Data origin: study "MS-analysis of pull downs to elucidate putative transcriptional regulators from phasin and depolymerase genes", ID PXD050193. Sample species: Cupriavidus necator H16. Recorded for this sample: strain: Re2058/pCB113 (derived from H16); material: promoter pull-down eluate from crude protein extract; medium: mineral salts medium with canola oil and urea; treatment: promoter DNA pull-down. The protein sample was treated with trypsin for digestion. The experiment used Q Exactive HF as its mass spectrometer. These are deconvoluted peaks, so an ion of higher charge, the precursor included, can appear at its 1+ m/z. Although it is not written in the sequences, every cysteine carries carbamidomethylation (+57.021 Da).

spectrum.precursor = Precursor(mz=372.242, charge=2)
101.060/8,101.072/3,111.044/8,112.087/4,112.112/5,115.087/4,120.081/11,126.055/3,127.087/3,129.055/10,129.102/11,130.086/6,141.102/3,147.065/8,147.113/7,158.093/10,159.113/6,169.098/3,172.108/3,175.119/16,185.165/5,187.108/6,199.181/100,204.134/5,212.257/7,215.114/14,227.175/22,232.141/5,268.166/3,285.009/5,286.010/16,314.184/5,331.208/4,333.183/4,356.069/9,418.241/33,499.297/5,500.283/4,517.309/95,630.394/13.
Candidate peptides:
- LIVSVGR - confident
PTMs: none; Theoretical neutral mass: 742.4701 Da; Intensity explained: 70%; Source protein: Dihydrolipoyl dehydrogenase (odhL, P52992); Residues: 275-281; Organism: Cupriavidus necator; Precursor neutral mass: 742.469 Da; Order not shown by the fragments: none
Marked peaks:
ion	m/z
imm(R-17)	112.087
y1-17	158.093
int VS-28	159.113
int VS-18	169.098
y1	175.119
int VS	187.108
a2	199.181
y2-17	215.114
b2	227.175
y2	232.141
y3-17	314.184
y3	331.208
y4	418.241
y5-18	499.297
y5-17	500.283
y5	517.309
y6	630.394